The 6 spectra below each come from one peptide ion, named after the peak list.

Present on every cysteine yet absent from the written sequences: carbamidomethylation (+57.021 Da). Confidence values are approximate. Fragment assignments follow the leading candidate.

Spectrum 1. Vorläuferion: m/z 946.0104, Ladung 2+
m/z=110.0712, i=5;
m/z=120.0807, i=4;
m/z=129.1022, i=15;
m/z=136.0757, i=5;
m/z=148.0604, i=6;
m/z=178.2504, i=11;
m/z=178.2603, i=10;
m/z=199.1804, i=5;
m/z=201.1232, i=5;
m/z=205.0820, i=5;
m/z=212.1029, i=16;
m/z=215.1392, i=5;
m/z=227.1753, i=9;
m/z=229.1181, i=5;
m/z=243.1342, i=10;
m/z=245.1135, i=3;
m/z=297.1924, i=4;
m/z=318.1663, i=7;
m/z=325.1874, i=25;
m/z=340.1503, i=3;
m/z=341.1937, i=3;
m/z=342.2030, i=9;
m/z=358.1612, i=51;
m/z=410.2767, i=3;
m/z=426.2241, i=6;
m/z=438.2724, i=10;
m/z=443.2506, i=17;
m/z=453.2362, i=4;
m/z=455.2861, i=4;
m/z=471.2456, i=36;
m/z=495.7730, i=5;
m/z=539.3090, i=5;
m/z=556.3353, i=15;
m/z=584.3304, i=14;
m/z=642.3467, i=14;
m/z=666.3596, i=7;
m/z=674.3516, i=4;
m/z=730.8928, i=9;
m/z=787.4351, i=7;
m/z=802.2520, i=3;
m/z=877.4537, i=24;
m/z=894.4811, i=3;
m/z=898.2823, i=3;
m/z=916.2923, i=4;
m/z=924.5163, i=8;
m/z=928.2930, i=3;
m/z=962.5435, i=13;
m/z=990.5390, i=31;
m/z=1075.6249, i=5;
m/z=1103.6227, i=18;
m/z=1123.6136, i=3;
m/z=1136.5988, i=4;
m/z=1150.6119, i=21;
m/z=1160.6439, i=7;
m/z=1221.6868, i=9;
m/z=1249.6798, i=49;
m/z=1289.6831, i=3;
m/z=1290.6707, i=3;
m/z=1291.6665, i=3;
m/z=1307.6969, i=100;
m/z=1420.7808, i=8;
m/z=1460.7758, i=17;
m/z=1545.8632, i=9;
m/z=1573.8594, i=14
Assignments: 148.06: y1, 199.18: internal-LL-CO, 201.12: internal-DL-CO, 205.08: y2, 212.10: internal-PN, 215.14: a2, 227.18: internal-LL, 229.12: internal-DL, 243.13: b2, 318.17: y3, 325.19: internal-PNI, 340.15: b3-H2O, 341.19: internal-PSR, 342.20: internal-DLL, 358.16: b3, 438.27: internal-PNII, 443.25: a4, 453.24: b4-H2O, 471.25: b4, 556.34: a5, 584.33: b5, 642.35: y6, 666.36: internal-PSRPEV, 730.89: b13++, 787.44: b14++, 924.52: b8, 1123.61: y10, 1150.61: b10, 1221.69: a11, 1249.68: b11, 1289.68: y12-H2O, 1290.67: y12-NH3, 1291.67: y12-NH3 isotope, 1307.70: y12, 1420.78: y13, 1460.78: b13, 1545.86: a14, 1573.86: b14
Proposed sequence: LEDLLPSRPEVPNIIGE (confidence 99%)
Modified residues: none
Precursor mass error: -1.9 ppm
Explained intensity: 73%
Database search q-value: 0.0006
Species: Homo sapiens

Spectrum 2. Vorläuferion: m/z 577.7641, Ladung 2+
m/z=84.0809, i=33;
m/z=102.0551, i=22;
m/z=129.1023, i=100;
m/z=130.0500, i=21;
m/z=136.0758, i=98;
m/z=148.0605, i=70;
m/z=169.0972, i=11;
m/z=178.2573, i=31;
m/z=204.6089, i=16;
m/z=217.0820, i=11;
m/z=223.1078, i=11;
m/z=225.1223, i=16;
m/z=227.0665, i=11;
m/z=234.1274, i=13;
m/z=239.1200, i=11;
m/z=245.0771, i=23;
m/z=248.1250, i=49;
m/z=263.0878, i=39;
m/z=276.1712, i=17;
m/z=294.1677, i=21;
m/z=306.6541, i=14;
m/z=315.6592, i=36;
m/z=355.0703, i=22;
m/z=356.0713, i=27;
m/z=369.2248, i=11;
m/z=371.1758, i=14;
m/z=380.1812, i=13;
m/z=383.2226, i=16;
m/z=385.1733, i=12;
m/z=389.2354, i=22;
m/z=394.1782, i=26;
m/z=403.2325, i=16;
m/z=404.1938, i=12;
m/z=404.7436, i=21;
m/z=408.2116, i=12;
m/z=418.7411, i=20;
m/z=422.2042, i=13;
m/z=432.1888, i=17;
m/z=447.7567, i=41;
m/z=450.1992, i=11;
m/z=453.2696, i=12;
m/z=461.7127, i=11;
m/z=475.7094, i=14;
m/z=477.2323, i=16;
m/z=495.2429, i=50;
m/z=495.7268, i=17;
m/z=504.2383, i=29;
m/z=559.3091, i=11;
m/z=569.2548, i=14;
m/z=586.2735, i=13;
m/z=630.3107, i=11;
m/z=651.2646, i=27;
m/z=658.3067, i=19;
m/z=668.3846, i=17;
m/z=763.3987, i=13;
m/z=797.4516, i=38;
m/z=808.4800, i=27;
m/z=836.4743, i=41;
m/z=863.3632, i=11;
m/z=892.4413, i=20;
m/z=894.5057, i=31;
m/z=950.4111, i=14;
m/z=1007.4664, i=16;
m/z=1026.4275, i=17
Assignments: 84.08: immonium K-NH3, 102.06: immonium E, 130.05: y1-H2O, 136.08: immonium Y, 148.06: y1, 245.08: y2-H2O, 263.09: y2, 403.23: b3-NH3, 432.19: y7++, 495.73: b8-NH3++, 504.24: b8++, 569.25: p-NH3++, 763.40: b6, 863.36: y7, 892.44: b7, 1007.47: b8, 1026.43: y8
Proposed sequence: KYKDLDEDE (confidence 99%)
Modified residues: none
Precursor mass error: -0.2 ppm
Explained intensity: 32%
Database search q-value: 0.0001
Species: Homo sapiens

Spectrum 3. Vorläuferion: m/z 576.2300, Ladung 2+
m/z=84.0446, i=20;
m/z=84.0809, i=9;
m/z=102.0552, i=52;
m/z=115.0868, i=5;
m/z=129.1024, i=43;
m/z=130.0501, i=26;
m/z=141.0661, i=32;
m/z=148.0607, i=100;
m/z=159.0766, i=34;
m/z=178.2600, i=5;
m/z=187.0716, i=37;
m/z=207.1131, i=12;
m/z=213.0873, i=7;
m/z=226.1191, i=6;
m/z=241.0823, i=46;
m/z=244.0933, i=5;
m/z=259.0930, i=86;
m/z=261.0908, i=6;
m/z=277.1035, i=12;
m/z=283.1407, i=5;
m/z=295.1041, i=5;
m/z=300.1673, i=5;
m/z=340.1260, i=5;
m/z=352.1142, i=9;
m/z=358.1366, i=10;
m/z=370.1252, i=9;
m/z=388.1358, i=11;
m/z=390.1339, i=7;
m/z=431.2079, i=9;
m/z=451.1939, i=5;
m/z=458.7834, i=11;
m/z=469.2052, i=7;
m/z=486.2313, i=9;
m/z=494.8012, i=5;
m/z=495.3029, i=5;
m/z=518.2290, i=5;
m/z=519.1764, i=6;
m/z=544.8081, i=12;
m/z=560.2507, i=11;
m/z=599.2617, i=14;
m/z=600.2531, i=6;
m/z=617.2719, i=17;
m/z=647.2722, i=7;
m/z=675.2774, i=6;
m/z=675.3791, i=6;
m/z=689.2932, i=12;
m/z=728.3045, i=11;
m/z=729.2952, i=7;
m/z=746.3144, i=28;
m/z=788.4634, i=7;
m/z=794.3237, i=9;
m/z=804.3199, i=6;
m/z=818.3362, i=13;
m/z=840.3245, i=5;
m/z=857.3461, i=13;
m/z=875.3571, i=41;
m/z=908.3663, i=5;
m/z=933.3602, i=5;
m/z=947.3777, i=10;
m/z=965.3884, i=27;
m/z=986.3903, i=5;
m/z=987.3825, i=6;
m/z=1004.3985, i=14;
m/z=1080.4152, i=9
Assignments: 84.04: immonium E-H2O, 84.08: immonium K-NH3, 102.06: immonium E, 130.05: y1-H2O, 148.06: y1, 159.08: a2, 187.07: b2, 244.09: b3, 259.09: y2-H2O, 261.09: internal-ME, 277.10: y2, 300.17: internal-GNK, 340.13: b4-H2O, 358.14: b4, 388.14: y3-H2O, 390.13: internal-MEE, 431.21: internal-GNKM, 469.21: b5-NH3, 486.23: b5, 518.23: internal-KMEE, 519.18: internal-MEEE, 599.26: b6-H2O, 617.27: b6, 728.30: b7-H2O, 729.30: b7-NH3, 746.31: b7, 794.32: y6, 857.35: b8-H2O, 875.36: b8, 908.37: y7, 947.38: y8-H2O, 965.39: y8, 986.39: b9-H2O, 987.38: b9-NH3, 1004.40: b9, 1080.42: y9
Proposed sequence: ADGNKMEEEE (confidence 99%)
Modified residues: none
Precursor mass error: +0.5 ppm
Explained intensity: 69%
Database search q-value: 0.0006
Species: Homo sapiens

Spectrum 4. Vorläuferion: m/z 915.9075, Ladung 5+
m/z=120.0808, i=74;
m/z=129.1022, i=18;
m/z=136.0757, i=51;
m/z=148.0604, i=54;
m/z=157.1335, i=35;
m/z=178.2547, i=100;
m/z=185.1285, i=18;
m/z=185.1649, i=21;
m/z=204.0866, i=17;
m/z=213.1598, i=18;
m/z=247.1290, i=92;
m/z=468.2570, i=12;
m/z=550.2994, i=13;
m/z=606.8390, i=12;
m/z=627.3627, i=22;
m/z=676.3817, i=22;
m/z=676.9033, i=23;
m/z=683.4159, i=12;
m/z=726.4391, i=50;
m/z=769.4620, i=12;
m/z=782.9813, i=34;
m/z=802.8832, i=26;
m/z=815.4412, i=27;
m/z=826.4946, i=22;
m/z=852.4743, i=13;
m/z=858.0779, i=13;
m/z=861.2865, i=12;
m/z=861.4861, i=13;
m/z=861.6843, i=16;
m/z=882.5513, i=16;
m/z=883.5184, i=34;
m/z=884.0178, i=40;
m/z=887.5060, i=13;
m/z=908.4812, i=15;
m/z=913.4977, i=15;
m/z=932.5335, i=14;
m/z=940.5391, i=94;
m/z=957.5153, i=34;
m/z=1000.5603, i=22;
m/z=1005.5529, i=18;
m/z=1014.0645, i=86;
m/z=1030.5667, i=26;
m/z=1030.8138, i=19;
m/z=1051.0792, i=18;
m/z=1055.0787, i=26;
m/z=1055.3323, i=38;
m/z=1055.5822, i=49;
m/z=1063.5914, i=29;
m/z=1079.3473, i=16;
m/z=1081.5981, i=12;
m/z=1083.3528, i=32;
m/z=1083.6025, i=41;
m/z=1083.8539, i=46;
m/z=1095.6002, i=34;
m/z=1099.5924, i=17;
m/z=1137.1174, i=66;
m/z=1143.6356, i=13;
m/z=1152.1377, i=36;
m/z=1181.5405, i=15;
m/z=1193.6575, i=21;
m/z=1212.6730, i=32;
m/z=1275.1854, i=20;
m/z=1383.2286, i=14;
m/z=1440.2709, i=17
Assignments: 120.08: immonium F, 136.08: immonium Y, 148.06: y1, 157.13: a2, 185.13: b2, 185.16: internal-VL-CO, 213.16: internal-VL, 247.13: y2, 468.26: internal-PNQK, 627.36: b18+++, 676.38: b19+++, 676.90: b13++, 683.42: b6, 726.44: b14++, 782.98: b15++, 826.49: b16++, 882.55: b8, 883.52: b17++, 884.02: b17++ isotope, 940.54: b18++, 1005.55: b19-NH3++, 1014.06: b19++, 1095.60: b20++, 1137.12: y19++, 1143.64: b21-NH3++, 1152.14: b21++, 1193.66: y20++, 1275.19: y21++
Proposed sequence: AITQIRAKGLQTAVLSNNFYLPNQKSFLPLDRKQFDVIVE (confidence 90%)
Modified residues: none
Precursor mass error: -0.0 ppm
Explained intensity: 55%
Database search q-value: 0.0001
Species: Homo sapiens

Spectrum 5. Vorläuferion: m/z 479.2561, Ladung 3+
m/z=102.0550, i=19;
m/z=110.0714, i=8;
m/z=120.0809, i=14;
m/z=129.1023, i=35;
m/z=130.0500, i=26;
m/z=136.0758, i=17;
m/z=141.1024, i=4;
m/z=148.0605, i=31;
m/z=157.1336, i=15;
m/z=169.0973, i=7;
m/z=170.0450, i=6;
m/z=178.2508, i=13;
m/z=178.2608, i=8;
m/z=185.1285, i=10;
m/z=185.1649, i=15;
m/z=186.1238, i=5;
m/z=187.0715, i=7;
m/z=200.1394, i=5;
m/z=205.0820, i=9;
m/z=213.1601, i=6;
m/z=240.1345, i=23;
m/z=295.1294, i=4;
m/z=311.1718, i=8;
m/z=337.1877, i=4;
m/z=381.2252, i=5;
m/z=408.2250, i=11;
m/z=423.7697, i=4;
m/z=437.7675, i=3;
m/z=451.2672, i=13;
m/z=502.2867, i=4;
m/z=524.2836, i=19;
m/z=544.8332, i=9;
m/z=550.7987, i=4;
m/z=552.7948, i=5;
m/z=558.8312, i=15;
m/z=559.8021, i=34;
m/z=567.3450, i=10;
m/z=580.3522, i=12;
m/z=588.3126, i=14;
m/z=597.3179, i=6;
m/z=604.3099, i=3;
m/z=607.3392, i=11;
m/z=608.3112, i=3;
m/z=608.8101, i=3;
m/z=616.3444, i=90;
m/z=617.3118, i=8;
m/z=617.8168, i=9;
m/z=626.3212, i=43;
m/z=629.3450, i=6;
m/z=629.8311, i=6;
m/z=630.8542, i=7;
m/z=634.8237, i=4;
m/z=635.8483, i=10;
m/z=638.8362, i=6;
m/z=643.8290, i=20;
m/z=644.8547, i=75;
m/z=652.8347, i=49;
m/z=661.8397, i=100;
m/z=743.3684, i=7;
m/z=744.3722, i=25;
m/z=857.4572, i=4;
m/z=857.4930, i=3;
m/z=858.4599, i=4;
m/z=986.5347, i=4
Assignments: 102.06: immonium E, 130.05: y1-H2O, 136.08: immonium Y, 148.06: y1, 157.13: a2, 185.13: b2, 187.07: y2-H2O, 205.08: y2, 381.23: b6++, 437.77: b7++, 558.83: b9++, 588.31: b5-NH3, 607.34: b10-H2O++, 616.34: b10++, 617.31: y10-H2O++, 617.82: y10-H2O++ isotope, 626.32: y10++, 635.85: b11-H2O++, 644.85: b11++, 652.83: y11-H2O++, 661.84: y11++, 857.49: b7-NH3
Proposed sequence: IATYRRLLEDGE (confidence 98%)
Modified residues: none
Precursor mass error: -0.2 ppm
Explained intensity: 59%
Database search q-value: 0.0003
Species: Homo sapiens

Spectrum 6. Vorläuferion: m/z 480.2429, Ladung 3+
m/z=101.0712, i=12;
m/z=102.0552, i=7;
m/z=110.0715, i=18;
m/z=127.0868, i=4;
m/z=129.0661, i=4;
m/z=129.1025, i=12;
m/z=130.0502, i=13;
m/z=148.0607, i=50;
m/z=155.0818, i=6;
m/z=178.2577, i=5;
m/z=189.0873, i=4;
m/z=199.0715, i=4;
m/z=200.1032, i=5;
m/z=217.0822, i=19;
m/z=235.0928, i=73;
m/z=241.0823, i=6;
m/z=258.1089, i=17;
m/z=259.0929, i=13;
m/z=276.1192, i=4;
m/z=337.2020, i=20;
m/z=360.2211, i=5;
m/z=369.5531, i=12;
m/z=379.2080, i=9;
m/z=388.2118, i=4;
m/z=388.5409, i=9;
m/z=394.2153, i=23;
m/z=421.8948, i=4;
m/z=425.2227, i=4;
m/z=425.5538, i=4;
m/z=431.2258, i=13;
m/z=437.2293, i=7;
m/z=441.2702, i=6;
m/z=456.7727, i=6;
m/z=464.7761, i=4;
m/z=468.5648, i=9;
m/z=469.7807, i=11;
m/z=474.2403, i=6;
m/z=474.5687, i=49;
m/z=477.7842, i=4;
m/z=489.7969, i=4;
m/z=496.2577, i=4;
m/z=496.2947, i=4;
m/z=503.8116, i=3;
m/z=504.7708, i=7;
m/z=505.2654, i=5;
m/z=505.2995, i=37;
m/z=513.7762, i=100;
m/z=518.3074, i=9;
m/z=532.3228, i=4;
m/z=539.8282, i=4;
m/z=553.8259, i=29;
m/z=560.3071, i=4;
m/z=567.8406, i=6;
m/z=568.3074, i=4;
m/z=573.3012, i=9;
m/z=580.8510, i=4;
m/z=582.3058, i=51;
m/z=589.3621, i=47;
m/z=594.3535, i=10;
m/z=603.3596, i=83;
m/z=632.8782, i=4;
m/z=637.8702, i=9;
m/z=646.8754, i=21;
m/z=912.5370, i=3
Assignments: 101.07: a1, 102.06: immonium E, 110.07: immonium H, 130.05: y1-H2O, 148.06: y1, 258.11: y2-H2O, 259.09: y2-NH3, 276.12: y2, 474.24: p-H2O+++, 474.57: p-NH3+++, 504.77: b9-H2O++, 505.27: b9-NH3++, 513.78: b9++, 573.30: b10-H2O++, 582.31: b10++, 594.35: b5-NH3
Proposed sequence: QRGLRQATDHQE (confidence 90%)
Modified residues: none
Precursor mass error: -0.3 ppm
Explained intensity: 39%
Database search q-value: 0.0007
Species: Homo sapiens

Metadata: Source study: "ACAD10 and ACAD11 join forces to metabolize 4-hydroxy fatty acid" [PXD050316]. The sample comes from Homo sapiens. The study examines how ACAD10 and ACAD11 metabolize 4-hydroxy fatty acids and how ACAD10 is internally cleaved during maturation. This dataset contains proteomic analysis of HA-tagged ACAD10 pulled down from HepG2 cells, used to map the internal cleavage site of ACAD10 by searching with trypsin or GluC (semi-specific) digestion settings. Sample conditions: material: cell lysate affinity pull-down; extract: anti-HA pull-down. The protease used was Glu-C. MS/MS on Orbitrap Fusion Lumos, fragmentation by HCD.